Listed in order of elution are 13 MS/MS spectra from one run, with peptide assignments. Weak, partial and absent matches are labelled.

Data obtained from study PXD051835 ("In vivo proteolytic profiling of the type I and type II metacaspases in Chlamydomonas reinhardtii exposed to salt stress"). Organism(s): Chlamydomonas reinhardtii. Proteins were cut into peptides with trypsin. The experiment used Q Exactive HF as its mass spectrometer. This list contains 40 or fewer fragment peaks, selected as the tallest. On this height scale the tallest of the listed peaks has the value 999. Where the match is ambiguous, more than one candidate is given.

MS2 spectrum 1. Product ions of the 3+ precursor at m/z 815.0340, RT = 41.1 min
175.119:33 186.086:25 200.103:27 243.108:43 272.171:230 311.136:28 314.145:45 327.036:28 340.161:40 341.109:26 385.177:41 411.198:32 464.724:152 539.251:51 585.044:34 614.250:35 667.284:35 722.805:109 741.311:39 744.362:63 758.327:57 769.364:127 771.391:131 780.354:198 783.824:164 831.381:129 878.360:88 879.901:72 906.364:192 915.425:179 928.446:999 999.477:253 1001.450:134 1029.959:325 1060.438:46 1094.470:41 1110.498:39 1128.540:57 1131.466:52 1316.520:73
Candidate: not identified

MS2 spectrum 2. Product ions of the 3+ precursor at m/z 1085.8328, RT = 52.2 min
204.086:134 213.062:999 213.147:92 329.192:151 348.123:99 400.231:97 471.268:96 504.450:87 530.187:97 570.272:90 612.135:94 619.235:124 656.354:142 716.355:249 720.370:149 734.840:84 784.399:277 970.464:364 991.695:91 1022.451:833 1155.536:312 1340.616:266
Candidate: EAM(ox)AEAVAGQAQGQGQGQGQGQGQGEGAGGAAAGPR picked at isotope +2
Confidence: favoured
Ion assignments: 329.192 y3, 348.123 b3, 400.231 y4, 471.268 y5, 530.187 b5-18, 619.235 b6, 656.354 y8, 734.840 y17^2, 784.399 y10, 970.464 y12, 1155.536 y14, 1340.616 y16

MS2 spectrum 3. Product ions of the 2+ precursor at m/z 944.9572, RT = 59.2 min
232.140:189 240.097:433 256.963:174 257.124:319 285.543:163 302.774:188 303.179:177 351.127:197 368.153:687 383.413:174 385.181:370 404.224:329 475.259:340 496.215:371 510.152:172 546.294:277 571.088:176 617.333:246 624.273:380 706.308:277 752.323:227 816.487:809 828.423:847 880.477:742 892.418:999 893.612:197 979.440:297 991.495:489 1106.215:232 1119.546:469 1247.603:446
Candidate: QQQQQQQVGM(ox)AAAATAGR picked at isotope +1
Confidence: secure
Ion assignments: 232.140 y2, 240.097 b2-17, 257.124 b2, 303.179 y3, 368.153 b3-17, 385.181 b3, 404.224 y4, 475.259 y5, 496.215 b4-17, 546.294 y6, 617.333 y7, 624.273 b5-17, 752.323 b6-17, 828.423 y10-64, 892.418 y10, 979.440 b8-17, 991.495 y11, 1119.546 y12, 1247.603 y13

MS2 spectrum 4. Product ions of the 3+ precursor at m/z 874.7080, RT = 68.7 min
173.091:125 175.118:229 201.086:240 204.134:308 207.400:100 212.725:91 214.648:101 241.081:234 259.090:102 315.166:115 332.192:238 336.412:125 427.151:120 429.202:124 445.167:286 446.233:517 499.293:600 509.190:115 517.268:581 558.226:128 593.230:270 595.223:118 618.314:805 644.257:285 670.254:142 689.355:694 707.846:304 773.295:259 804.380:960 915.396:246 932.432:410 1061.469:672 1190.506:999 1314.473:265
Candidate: SGQGDAGAEEETAEVEEQDATANQGK picked at isotope +1
Confidence: secure
Ion assignments: 173.091 internal TA, 201.086 internal AE, 204.134 y2, 241.081 internal EE-18, 259.090 internal EE, 315.166 y3-17, 332.192 y3, 427.151 b5-18, 429.202 y4-17, 445.167 b5, 446.233 y4, 517.268 y5, 618.314 y6, 644.257 b8, 689.355 y7, 773.295 b9, 804.380 y8, 915.396 y9-17, 932.432 y9, 1061.469 y10, 1190.506 y11, 1314.473 b14-18

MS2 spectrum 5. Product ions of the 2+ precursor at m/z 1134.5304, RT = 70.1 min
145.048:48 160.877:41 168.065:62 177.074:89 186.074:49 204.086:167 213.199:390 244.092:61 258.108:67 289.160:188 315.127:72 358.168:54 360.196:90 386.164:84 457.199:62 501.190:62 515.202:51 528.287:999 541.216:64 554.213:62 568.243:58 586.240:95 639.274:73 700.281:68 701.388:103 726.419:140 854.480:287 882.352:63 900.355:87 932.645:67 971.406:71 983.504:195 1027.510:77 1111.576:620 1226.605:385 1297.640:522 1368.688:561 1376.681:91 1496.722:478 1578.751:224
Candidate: AEAGEGAADGAAADGAEGAK(but)PAAGGR
Confidence: uncertain
Ion assignments: 244.092 internal GEG, 258.108 internal EAG, 289.160 y3, 315.127 internal AGEG, 360.196 y4, 515.202 b6, 528.287 y6, 568.243 b7-18, 586.240 b7, 639.274 b8-18, 726.419 y7, 854.480 y9, 882.352 b11-18, 900.355 b11, 971.406 b12, 983.504 y10, 1111.576 y12, 1226.605 y13, 1297.640 y14, 1368.688 y15, 1496.722 y17

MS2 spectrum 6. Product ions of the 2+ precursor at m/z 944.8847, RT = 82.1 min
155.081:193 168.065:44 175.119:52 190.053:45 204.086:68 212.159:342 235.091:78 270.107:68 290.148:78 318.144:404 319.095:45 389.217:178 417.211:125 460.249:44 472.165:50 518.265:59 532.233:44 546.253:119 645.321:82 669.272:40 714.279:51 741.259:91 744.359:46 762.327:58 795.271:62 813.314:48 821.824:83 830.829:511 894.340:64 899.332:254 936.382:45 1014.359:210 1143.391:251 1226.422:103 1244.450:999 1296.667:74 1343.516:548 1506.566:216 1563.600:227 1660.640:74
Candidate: LDPGYVTEDSAGPDGSASE plus a sodium ion in place of a proton (+21.982 Da), site not determined
Confidence: probable
Ion assignments: 155.081 internal PG, 235.091 y2, 270.107 internal DPG, 318.144 internal PGY, 417.211 internal PGYV, 546.253 b5, 645.321 b6, 741.259 y8, 899.332 y10, 1014.359 y11, 1143.391 y12, 1244.450 y13, 1343.516 y14, 1506.566 y15, 1563.600 y16, 1660.640 y17

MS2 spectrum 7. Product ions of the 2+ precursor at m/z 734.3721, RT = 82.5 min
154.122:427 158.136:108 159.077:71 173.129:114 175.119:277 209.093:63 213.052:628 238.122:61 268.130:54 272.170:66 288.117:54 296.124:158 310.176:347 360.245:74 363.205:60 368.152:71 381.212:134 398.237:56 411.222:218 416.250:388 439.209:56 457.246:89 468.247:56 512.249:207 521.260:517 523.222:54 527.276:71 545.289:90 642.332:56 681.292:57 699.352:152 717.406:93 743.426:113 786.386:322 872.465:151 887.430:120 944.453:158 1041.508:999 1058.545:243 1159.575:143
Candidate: QPSLPGTSGGGAGGAPR picked at isotope +1
Confidence: probable
Ion assignments: 159.077 internal GT, 175.119 y1, 209.093 b2-17, 272.170 y2, 296.124 b3-17, 457.246 y5, 512.249 y13-18^2, 521.260 y13^2, 642.332 y8, 699.352 y9, 786.386 y10, 887.430 y11, 944.453 y12, 1041.508 y13

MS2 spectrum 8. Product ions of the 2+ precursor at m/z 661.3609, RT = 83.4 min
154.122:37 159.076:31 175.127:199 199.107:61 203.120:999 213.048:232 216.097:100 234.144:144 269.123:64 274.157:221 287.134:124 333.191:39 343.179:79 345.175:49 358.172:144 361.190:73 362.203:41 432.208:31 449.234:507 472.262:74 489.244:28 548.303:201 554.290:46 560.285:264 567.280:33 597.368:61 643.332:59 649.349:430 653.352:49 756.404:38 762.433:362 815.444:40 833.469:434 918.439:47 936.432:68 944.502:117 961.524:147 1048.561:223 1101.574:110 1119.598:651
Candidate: AQASQALTVSQSK picked at isotope +3
Confidence: secure
Ion assignments: 159.076 internal AS, 216.097 internal SQ, 234.144 y2, 269.123 internal QAS-18, 287.134 internal QAS, 345.175 y3-17, 358.172 b4, 362.203 y3, 432.208 y4-17, 449.234 y4, 472.262 y9-18^2, 548.303 y5, 649.349 y6, 762.433 y7, 833.469 y8, 944.502 y9-17, 961.524 y9, 1048.561 y10, 1119.598 y11

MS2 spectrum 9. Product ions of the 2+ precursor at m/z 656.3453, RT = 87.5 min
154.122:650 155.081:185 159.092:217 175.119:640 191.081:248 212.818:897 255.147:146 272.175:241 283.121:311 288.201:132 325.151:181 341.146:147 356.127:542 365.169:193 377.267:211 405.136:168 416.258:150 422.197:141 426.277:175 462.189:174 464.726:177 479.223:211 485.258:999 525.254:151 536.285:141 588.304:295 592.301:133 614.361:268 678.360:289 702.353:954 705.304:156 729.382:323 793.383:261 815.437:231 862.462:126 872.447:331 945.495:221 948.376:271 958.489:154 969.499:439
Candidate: QVNPGLNGDQIR picked at isotope +1
Confidence: secure
Ion assignments: 155.081 internal PG, 175.119 y1, 288.201 y2, 325.151 b3-17, 416.258 y3, 422.197 b4-17, 479.223 b5-17, 485.258 y9^2, 588.304 y5, 592.301 b6-17, 702.353 y6, 815.437 y7, 872.447 y8, 969.499 y9

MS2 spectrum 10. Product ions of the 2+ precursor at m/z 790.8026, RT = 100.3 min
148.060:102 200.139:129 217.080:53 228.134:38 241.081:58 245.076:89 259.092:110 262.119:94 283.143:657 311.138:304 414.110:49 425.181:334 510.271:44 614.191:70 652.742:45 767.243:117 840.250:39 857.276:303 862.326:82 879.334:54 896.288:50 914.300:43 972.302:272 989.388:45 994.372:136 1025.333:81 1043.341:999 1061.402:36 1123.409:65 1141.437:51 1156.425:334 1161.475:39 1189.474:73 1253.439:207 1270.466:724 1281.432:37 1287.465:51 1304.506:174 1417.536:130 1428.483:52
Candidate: YFNIADNEAEDEE with a sodium ion in place of a proton (+21.982 Da) (unlocalised)
Confidence: probable
Ion assignments: 148.060 y1, 200.139 internal NI-28, 217.080 internal DE-28, 228.134 internal NI, 245.076 internal DE, 259.092 y2-18, 262.119 internal FN, 283.143 a2, 311.138 b2, 425.181 b3, 614.191 y5, 840.250 y7-17, 857.276 y7, 972.302 y8, 1025.333 y9-18, 1043.341 y9, 1156.425 y10, 1161.475 a10, 1189.474 b10, 1253.439 y11-17, 1270.466 y11, 1287.465 b11-17, 1304.506 b11, 1417.536 y12

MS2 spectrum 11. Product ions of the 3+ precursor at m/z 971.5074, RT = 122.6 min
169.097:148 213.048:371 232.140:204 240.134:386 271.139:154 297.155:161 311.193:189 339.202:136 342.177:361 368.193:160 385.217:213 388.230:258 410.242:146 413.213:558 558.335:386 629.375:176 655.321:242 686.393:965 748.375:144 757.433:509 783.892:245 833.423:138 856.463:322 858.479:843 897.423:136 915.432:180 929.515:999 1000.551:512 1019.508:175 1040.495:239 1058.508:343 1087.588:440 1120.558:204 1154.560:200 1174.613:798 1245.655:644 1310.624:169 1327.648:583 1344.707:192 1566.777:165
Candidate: AAGAAAPTTTSSAPTAPAAVASSAATAGAGLGVGR picked at isotope +2
Confidence: secure
Ion assignments: 169.097 internal AP, 232.140 y2, 240.134 internal AAP, 271.139 b4, 339.202 internal PAAV, 342.177 b5, 385.217 a6, 388.230 y4, 410.242 internal PAAVA, 413.213 b6, 558.335 y6, 629.375 y7, 686.393 y8, 757.433 y9, 858.479 y10, 929.515 y11, 1000.551 y12, 1040.495 b13-18, 1058.508 b13, 1087.588 y13, 1174.613 y14, 1245.655 y15, 1327.648 b16, 1344.707 y16, 1566.777 b19

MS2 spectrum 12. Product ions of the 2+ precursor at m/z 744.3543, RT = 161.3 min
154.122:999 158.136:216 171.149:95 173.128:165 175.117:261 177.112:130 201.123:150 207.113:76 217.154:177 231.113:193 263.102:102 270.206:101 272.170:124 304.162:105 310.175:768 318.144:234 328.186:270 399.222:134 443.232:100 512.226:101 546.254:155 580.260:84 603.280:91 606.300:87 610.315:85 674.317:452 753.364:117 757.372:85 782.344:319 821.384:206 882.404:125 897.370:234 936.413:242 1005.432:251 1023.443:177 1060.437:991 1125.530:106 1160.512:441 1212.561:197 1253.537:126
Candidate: K(but)EAM(ox)GAFDSFTVV
Confidence: probable
Ion assignments: 171.149 a1, 173.128 internal TV-28, 201.123 internal TV, 217.154 y2, 263.102 internal FD, 310.175 b2-18, 328.186 b2, 399.222 b3, 512.226 b9^2, 546.254 b4, 603.280 b5, 610.315 b6-64, 674.317 b6, 821.384 b7, 936.413 b8, 1005.432 b9-18, 1023.443 b9

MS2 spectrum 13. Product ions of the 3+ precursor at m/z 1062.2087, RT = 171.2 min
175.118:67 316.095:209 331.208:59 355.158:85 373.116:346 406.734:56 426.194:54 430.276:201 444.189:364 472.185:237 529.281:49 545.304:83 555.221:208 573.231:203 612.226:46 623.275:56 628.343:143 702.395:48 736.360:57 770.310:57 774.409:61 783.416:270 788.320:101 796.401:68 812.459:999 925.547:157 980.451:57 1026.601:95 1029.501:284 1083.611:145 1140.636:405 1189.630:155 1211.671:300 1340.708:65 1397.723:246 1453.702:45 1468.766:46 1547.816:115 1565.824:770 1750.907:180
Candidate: QGM(ox)GVTGGTPLGFNVGQPAGEAGGTLPGLDVGVR picked at isotope +2
Confidence: favoured
Could also be: Q(deam)GM(ox)GVTGGTPLGFNVGQPAGEAGGTLPGLDVGVR picked at isotope +1 (outside chance)
Ion assignments (best match): 175.118 y1, 316.095 b3-17, 331.208 y3, 355.158 internal PAGE, 373.116 b4-17, 406.734 y8^2, 426.194 internal PAGEA, 430.276 y4, 472.185 b5-17, 545.304 y5, 573.231 b6-17, 628.343 internal PLGFNV, 774.409 y17-18^2, 783.416 y17^2, 788.320 b9-17, 812.459 y8, 925.547 y9, 1026.601 y10, 1083.611 y11, 1140.636 y12, 1189.630 y25^2, 1211.671 y13, 1340.708 y14, 1397.723 y15, 1468.766 y16, 1547.816 y17-18, 1565.824 y17, 1750.907 y19